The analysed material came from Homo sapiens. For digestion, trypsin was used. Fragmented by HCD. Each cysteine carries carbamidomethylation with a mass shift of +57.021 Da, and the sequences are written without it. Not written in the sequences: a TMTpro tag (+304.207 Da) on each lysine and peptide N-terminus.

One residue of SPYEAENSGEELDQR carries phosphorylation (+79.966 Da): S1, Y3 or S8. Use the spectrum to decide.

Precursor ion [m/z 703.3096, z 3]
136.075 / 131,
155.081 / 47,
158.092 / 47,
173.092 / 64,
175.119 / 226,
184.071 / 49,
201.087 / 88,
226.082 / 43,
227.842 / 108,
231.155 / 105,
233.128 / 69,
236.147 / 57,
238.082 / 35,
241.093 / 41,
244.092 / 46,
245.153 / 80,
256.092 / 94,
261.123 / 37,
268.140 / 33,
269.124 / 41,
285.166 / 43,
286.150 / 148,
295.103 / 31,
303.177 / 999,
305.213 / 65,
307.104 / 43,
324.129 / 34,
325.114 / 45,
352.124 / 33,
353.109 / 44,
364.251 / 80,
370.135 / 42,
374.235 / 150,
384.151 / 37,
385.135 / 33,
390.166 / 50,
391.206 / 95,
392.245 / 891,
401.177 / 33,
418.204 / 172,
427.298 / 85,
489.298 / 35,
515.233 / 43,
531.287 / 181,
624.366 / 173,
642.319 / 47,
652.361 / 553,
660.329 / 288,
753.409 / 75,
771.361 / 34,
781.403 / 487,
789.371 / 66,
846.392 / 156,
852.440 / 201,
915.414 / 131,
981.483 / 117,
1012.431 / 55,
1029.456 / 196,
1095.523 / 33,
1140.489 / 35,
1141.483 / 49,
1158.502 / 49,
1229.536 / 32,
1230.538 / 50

It sits on S8: SPYEAENS[+79.9663]GEELDQR. It is S8, and not Y3, that fits b3 at 652.361, b4 at 781.403 and b5 at 852.440. Supporting ion data: b1 at 392.245, b3 at 652.361 and b4 at 781.403. Fit: S8, not S1.

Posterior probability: 99%
What each peak is: [(136.075, "imm Y"), (158.092, "y1-NH3"), (173.092, "EA-CO internal"), (175.119, "y1"), (201.087, "EA internal"), (226.082, "EN-H2O internal"), (233.128, "PY-CO internal"), (244.092, "EN internal"), (261.123, "PY internal"), (285.166, "y2-H2O"), (286.150, "y2-NH3"), (303.177, "y2"), (305.213, "cleaved tag"), (364.251, "a1"), (390.166, "PYE internal"), (392.245, "b1"), (401.177, "y3-NH3"), (418.204, "y3"), (489.298, "b2"), (515.233, "y9-H3PO4 2+"), (531.287, "y4"), (624.366, "a3"), (642.319, "y5-H2O"), (652.361, "b3"), (660.329, "y5"), (753.409, "a4"), (771.361, "y6-H2O"), (781.403, "b4"), (789.371, "y6"), (846.392, "y7"), (852.440, "b5"), (915.414, "y8-H3PO4"), (981.483, "b6"), (1029.456, "y9-H3PO4"), (1095.523, "b7"), (1158.502, "y10-H3PO4"), (1229.536, "y11-H3PO4")]